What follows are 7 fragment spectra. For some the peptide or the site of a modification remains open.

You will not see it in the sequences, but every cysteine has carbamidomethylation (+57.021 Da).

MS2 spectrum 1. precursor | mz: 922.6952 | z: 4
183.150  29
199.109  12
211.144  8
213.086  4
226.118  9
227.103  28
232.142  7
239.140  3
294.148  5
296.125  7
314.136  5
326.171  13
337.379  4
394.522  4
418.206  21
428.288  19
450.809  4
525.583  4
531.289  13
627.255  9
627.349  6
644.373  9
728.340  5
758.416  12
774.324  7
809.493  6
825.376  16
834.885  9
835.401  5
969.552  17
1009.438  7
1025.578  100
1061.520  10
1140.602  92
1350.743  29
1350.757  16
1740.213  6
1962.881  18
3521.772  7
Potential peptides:
1) MTEQHFPHPIQSFSPESMPEPLN[+0.9840]GPINILGEGR | fairly confident, 90%
Chemical formula: C163H247N43O51S2
Order taken from the database: M1-H5, P7-E20, G24-I26, G30-E31, G32-R33
Annotated peaks:
m/z 1025.578: y10
m/z 1140.602: y11
m/z 1350.743: y13
m/z 183.150: int PI-CO
m/z 227.103: int PE
m/z 418.206: y4
m/z 1962.881: b17-H2O
m/z 825.376: b14-H2O^2+
m/z 531.289: y5
m/z 326.171: int PLN[+0.9840]
m/z 199.109: int PE-CO
m/z 758.416: y7
m/z 644.373: y6
m/z 627.255: b5
m/z 211.144: int PI
m/z 232.142: y2
m/z 774.324: b6
m/z 627.349: y12^2+
m/z 314.136: b5^2+

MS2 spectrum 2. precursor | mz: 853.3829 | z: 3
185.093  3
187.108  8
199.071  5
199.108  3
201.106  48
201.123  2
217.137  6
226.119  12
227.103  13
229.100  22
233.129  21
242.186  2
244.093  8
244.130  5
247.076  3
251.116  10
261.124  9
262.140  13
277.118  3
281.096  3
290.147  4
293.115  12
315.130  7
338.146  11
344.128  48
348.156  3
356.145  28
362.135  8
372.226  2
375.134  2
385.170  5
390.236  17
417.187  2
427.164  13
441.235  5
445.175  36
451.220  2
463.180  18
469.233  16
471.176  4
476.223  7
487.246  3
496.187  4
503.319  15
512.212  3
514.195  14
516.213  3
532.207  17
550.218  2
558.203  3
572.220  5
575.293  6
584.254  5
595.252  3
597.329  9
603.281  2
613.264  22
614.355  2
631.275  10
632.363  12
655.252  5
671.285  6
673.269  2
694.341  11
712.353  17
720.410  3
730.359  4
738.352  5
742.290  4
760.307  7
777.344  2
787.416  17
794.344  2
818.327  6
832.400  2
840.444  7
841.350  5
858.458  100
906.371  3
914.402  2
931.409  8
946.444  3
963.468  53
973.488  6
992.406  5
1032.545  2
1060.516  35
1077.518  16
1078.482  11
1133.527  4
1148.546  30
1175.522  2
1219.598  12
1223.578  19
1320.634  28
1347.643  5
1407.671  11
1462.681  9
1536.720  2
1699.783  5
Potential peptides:
1) PMPMDTSVYESPYSDPEELKDK | confident, 99%
Chemical formula: C111H168N24O41S2
Order taken from the database: P1-M2, P3-D5, P16-E17, D21-K22
Annotated peaks:
m/z 858.458: y7
m/z 201.106: a2
m/z 344.128: int PMD
m/z 445.175: int PMDT
m/z 1060.516: y9
m/z 356.145: int PEE
m/z 1320.634: y11
m/z 229.100: b2
m/z 1223.578: y10
m/z 463.180: int PYSD
m/z 390.236: y3
m/z 712.353: int PEELKD
m/z 532.207: int PMDTS
m/z 469.233: int PEEL
m/z 503.319: y4
m/z 262.140: y2
m/z 632.363: y5
m/z 1407.671: y12
m/z 631.275: int PMDTSV
m/z 597.329: int PEELK
m/z 187.108: y3-NH3^2+
m/z 760.307: b7
m/z 840.444: y7-H2O
m/z 973.488: y8
m/z 572.220: b5
m/z 244.130: y2-H2O
m/z 655.252: b6-H2O
m/z 841.350: b8-H2O
m/z 1699.783: y14
m/z 471.176: int DPEE
m/z 742.290: b7-H2O
m/z 487.246: y8^2+
m/z 348.156: int SPY
m/z 614.355: y5-H2O
m/z 372.226: y3-H2O
m/z 1536.720: y13
m/z 603.281: y10-H2O^2+
m/z 673.269: b6
m/z 451.220: int TSVY

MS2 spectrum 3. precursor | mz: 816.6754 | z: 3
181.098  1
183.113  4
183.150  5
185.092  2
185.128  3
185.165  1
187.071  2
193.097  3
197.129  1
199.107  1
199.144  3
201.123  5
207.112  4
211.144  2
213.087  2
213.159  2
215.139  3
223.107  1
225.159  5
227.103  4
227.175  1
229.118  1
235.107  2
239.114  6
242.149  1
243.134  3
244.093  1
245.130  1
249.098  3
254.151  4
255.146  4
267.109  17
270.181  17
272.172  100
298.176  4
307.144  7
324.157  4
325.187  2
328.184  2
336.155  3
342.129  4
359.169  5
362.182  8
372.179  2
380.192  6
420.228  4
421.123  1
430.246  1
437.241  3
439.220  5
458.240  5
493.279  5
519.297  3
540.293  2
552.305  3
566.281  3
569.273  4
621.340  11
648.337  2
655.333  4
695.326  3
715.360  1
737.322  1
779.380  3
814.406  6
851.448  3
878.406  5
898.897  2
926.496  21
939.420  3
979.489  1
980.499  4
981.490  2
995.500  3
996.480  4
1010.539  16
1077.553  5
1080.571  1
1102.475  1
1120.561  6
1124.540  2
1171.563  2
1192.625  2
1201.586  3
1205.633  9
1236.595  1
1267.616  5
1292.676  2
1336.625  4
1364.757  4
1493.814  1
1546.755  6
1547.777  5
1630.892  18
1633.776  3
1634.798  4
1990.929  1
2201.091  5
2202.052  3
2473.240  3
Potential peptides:
1) GYGESSAPPEIEEYCMEVLCK | fairly confident, 90%
Chemical formula: C104H158N24O38S3
Order taken from the database: G1-A7, P8-E10, I11-E13, C20-K21
Annotated peaks:
m/z 307.144: y2
m/z 420.228: y3
m/z 519.297: y4
m/z 193.097: a2
m/z 939.420: y7
m/z 779.380: y6
m/z 648.337: y5
m/z 898.897: y14^2+
m/z 1102.475: y8
m/z 737.322: y11^2+

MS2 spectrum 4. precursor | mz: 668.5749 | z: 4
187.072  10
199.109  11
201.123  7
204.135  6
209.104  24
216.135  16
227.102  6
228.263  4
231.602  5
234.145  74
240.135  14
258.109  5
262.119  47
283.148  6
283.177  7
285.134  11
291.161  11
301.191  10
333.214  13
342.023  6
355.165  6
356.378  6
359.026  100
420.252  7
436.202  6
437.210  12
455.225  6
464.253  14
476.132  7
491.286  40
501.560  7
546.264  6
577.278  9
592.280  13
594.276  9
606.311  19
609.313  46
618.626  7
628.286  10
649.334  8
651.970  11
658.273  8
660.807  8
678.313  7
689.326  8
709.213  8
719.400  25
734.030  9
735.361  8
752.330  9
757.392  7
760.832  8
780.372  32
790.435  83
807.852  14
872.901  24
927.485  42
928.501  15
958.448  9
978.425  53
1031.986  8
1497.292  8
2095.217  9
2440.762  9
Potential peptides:
1) KQNTHFSDKDGDEQLHAIDASVSK isolated at M+1 | fairly confident, 95%
Chemical formula: C112H176N34O42
Order taken from the database: K1-H5, F6-D8, K9-D10, G11-D12, Q14-L15, S23-K24
Annotated peaks:
m/z 790.435: y8
m/z 234.145: y2
m/z 609.313: b5
m/z 927.485: y9
m/z 491.286: y5
m/z 719.400: y7
m/z 209.104: int HA
m/z 606.311: y6
m/z 216.135: y2-H2O
m/z 240.135: b2-NH3
m/z 464.253: y9^2+
m/z 333.214: y3
m/z 592.280: b5-NH3
m/z 285.134: int HF
m/z 187.072: int DA
m/z 958.448: b8
m/z 649.334: y12^2+
m/z 735.361: y14^2+
m/z 420.252: y4
m/z 678.313: b12-H2O^2+
m/z 501.560: b13^3+
m/z 455.225: b4-NH3
m/z 258.109: int EQ

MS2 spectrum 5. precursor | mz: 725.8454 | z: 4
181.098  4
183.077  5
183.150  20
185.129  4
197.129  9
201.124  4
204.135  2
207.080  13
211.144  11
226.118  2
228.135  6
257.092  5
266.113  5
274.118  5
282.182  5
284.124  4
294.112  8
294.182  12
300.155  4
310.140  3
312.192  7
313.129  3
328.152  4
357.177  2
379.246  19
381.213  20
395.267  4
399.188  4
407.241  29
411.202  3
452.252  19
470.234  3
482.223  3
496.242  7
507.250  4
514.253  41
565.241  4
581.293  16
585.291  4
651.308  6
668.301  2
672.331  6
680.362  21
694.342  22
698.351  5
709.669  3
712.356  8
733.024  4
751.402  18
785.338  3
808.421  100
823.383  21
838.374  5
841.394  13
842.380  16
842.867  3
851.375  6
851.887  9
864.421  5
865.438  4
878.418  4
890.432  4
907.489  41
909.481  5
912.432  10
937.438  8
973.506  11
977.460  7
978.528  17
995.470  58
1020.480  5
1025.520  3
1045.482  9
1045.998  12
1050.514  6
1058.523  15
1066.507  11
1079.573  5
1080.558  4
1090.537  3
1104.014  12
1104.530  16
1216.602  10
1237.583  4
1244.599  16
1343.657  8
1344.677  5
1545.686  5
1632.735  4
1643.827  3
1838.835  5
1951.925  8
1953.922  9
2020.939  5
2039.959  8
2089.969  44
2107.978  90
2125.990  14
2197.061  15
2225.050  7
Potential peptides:
1) LGVHPLSCHGWVLGEHGDSSVPVWSGM | fairly confident, 90%
Chemical formula: C129H190N36O37S2
Order taken from the database: L1-H4, P5-G10, L13-H16, G17-D18, P22-W24, G26-M27
Annotated peaks:
m/z 2107.978: b20-H2O
m/z 407.241: b4
m/z 379.246: a4
m/z 1244.599: b11
m/z 2197.061: a21
m/z 1058.523: b10
m/z 2125.990: b20
m/z 207.080: y2
m/z 1104.014: b21-H2O^2+
m/z 1216.602: a11
m/z 294.112: y3
m/z 1951.925: b18
m/z 1343.657: b12
m/z 2225.050: b21
m/z 672.331: b12^2+
m/z 651.308: b18^3+
m/z 2020.939: b19-H2O
m/z 300.155: int LGE
m/z 890.432: b16^2+

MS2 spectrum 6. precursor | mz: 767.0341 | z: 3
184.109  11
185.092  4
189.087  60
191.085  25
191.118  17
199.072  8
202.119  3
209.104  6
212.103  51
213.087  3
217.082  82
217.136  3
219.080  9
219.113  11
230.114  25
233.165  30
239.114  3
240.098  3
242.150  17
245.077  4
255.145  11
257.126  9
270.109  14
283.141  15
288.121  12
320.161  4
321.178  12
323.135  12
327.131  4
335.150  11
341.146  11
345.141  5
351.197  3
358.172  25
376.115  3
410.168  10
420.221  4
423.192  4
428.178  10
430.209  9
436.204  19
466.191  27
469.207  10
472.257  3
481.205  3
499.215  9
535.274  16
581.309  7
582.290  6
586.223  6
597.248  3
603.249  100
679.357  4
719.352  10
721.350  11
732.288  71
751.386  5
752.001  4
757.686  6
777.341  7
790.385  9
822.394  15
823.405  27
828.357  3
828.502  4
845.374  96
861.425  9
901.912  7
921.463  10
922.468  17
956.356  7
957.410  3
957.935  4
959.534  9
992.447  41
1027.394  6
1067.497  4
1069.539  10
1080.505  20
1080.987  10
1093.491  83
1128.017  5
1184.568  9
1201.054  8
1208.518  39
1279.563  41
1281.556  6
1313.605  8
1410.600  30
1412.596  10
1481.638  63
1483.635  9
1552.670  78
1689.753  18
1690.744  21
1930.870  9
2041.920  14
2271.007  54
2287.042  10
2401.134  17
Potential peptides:
1) N[+0.9840]PGVGNGDDEAAELMQQVNVLK | doubtful, 15%
2) NPGVGN[+0.9840]GDDEAAELMQQVNVLK | doubtful, 10%
The doubt is over which residue is modified.
Annotated peaks (first sequence):
m/z 270.109: b3
m/z 959.534: y8
m/z 956.356: b10
m/z 1027.394: b11
m/z 828.502: y7
m/z 185.092: a2
m/z 213.087: b2

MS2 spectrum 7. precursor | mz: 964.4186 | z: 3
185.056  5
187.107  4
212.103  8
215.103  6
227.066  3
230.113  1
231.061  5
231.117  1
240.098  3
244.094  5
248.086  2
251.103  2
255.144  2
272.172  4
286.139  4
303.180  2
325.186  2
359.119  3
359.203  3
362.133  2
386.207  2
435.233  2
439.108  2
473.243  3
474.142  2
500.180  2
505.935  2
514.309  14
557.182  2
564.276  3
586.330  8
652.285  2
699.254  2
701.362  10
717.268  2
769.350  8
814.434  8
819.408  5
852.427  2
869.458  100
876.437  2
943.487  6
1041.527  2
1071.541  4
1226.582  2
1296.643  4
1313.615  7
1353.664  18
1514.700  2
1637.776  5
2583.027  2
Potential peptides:
1) N[+0.9840]DQDTWDYTNPNLSGQGDPGSNPNKR | fairly confident, 85%
Chemical formula: C119H175N37O48
Order taken from the database: N1-D2, T5-N10, P11-L13, G15-D18, P19-N22, P23-R26
Annotated peaks:
m/z 869.458: y8
m/z 514.309: y4
m/z 212.103: int NP
m/z 1313.615: y13
m/z 1637.776: y16
m/z 231.061: b2
m/z 244.094: int DQ
m/z 819.408: y16^2+
m/z 359.119: b3
m/z 1226.582: y12
m/z 474.142: b4
m/z 852.427: y8-NH3
m/z 435.233: y8^2+
m/z 557.182: b5-H2O
m/z 325.186: int PNL

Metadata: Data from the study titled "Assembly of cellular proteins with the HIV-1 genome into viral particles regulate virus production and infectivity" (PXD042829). Organism: Homo sapiens. Protein digestion was performed with trypsin. Instrument for these spectra: Q Exactive. These are deconvoluted peaks, so an ion of higher charge, the precursor included, can appear at its 1+ m/z.